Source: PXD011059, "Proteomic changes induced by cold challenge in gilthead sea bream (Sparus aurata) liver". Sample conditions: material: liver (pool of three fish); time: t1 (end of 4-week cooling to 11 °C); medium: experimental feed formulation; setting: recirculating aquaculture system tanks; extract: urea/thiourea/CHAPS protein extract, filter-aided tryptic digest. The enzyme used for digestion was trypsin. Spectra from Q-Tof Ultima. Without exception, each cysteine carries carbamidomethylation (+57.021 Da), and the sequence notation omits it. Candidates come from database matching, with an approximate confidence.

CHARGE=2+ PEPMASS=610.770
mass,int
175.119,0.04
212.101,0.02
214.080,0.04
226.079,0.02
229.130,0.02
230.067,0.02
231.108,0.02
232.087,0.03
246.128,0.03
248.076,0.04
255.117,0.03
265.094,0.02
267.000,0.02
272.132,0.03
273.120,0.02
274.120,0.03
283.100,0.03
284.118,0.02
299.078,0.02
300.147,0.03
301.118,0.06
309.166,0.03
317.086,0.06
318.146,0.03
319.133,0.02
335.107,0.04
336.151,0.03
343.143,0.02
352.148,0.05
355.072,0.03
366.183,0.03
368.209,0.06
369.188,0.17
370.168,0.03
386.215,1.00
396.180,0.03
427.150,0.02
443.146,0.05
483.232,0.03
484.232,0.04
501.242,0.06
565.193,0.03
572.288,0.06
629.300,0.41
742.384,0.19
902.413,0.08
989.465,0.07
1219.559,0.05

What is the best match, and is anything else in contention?
SGSSCIGADPNR
Assignment confidence: 99%

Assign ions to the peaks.
386.215 is y3, 629.300 is y6, 742.384 is y7, 369.188 is y3-NH3, 902.413 is y8, 301.118 is b4-H2O, 501.242 is y4, 368.209 is y3-H2O, 175.119 is y1, 214.080 is b3-H2O, 335.107 is internal SSC, 274.120 is internal CI, 246.128 is internal CI-CO, 483.232 is y4-H2O, 272.132 is y2-NH3, 212.101 is internal PN

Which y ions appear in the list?
y1, y3, y4, y6, y7 and y8.

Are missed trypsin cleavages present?
None present.

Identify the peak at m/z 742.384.
Ion: y7. m/z: 742.384. Corresponds to the last 7 residues (IGADPNR), charge 1+.

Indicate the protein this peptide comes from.
Carboxypeptidase B (CPB1, A0A671XNG6), residues 241 to 252.